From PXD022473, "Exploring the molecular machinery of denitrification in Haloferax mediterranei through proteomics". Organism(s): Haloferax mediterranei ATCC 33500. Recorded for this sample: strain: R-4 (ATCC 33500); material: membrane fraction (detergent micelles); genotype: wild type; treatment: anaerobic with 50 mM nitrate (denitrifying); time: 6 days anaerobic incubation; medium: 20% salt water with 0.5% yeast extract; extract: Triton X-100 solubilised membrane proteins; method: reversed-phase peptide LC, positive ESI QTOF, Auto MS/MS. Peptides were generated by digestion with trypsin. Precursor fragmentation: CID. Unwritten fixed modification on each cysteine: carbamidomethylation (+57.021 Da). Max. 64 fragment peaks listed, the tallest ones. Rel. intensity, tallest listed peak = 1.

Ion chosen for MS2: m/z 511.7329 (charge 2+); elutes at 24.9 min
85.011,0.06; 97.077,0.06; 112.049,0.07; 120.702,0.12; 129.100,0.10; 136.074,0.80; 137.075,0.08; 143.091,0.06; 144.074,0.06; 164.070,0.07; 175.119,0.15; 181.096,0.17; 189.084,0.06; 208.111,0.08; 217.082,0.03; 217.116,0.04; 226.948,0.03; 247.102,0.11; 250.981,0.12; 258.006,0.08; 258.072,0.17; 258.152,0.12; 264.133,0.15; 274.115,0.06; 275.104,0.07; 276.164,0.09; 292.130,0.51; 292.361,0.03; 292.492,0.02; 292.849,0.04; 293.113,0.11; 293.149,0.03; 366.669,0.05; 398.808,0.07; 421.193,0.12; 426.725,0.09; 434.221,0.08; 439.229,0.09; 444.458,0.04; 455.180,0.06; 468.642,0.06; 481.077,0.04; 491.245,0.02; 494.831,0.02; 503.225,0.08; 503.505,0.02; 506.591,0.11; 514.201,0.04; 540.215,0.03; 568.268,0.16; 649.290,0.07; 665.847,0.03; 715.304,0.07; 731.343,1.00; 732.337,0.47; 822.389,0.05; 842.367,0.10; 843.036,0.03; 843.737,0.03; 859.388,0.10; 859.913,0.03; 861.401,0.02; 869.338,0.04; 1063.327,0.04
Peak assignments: y(1) +R = 175.12, y(2) +T = 276.16, y(3) +Y = 439.23, y(4) +E = 568.27, y(5) +Y = 731.34, y(6) +Q = 859.39, b(2) +YQ = 292.13, y(2)-H2O = 258.15, y(6)-NH3 = 842.37, y(6)-H2O^2+ = 421.19, b(2)-H2O = 274.12, b(2)-NH3 = 275.10, a(2) = 264.13, precursor-NH3^2+ = 503.23, internal YE = 293.11, immonium Y = 136.07
ID: YQYEYTR (0.99)
PTMs: none; Chemical formula: C47H63N11O15; Theoretical neutral mass: 1021.4505 Da; Error: +0.7 ppm; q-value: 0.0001; Precursor neutral mass: 1021.451 Da; Order not fixed by the main ion series: none